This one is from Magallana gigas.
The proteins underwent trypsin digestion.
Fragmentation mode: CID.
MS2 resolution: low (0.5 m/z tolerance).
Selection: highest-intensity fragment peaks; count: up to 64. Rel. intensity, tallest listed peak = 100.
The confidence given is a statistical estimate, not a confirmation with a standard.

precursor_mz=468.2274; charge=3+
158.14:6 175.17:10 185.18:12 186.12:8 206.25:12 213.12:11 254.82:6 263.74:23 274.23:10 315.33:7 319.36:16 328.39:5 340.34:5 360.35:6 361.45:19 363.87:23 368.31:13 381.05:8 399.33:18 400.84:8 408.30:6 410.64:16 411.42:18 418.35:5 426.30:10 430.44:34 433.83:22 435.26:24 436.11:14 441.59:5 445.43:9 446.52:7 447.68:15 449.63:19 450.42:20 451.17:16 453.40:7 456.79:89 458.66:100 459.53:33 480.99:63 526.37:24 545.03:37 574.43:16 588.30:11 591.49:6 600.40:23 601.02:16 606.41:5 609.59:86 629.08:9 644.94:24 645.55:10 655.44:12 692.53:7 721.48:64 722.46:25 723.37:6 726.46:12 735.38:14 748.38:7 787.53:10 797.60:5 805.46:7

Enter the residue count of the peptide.
12 residues long.

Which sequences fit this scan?
NAEKYAAEDHVR
Match probability: 99%
Close rivals: nothing close

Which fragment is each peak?
m/z 175.17: y_1
m/z 206.25: y_3²⁺
m/z 263.74: y_4²⁺
m/z 274.23: y_2
m/z 328.39: y_5²⁺
m/z 363.87: y_6²⁺ or y_9³⁺
m/z 399.33: y_7²⁺
m/z 411.42: y_3
m/z 426.30: b_4-NH3
m/z 430.44: y_11³⁺ or b_8-H2O²⁺
m/z 480.99: y_8²⁺
m/z 526.37: y_4
m/z 545.03: y_9²⁺
m/z 588.30: b_5-H2O
m/z 609.59: y_10²⁺
m/z 644.94: y_11²⁺
m/z 655.44: y_5
m/z 726.46: y_6
m/z 748.38: b_7

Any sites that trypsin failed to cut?
1, namely after K4.